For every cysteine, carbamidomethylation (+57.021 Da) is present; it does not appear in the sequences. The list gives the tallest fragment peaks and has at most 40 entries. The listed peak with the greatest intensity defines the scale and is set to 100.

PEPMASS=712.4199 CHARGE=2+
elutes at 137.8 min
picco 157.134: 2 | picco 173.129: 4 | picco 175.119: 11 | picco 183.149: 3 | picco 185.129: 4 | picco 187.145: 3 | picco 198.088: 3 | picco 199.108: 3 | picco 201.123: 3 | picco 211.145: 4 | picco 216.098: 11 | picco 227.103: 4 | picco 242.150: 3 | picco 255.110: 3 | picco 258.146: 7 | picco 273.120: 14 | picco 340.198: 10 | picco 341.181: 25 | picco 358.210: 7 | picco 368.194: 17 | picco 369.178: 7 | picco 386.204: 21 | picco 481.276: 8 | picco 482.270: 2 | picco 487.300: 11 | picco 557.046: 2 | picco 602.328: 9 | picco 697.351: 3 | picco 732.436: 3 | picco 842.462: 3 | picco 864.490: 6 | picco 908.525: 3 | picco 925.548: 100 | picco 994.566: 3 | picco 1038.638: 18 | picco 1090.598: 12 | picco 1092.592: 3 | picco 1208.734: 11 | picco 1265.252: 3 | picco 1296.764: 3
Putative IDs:
1. QSGIIPLLDLAQR | confident, 99%
Molecular formula: C63H110N18O19 | Calculated mass: 1422.8195 Da | Precursor error: +4.1 ppm | Intensity explained: 74% | Bond coverage: 8 of 12 | Observed mass: 1422.825 Da
Interpreted peaks: 157.134 -> int. LA-28, 175.119 -> y1, 183.149 -> int. IP-28, 185.129 -> int. LA, 198.088 -> b2-18, 211.145 -> int. IP, 216.098 -> b2, 255.110 -> b3-18, 258.146 -> int. SGI, 273.120 -> b3, 358.210 -> y6^2, 368.194 -> b4-18, 369.178 -> b4-17, 386.204 -> b4, 481.276 -> b5-18, 487.300 -> y4, 602.328 -> y5, 908.525 -> y8-17, 925.548 -> y8, 1038.638 -> y9, 1208.734 -> y11

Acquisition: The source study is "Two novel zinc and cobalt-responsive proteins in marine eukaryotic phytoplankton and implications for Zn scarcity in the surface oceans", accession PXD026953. The sample: organism: Thalassiosira pseudonana; strain: CCMP1335; material: whole cells; treatment: cobalt added (no zinc); time: log phase; medium: EDTA-buffered trace metal seawater medium. For digestion, trypsin was used. Measured on Q Exactive.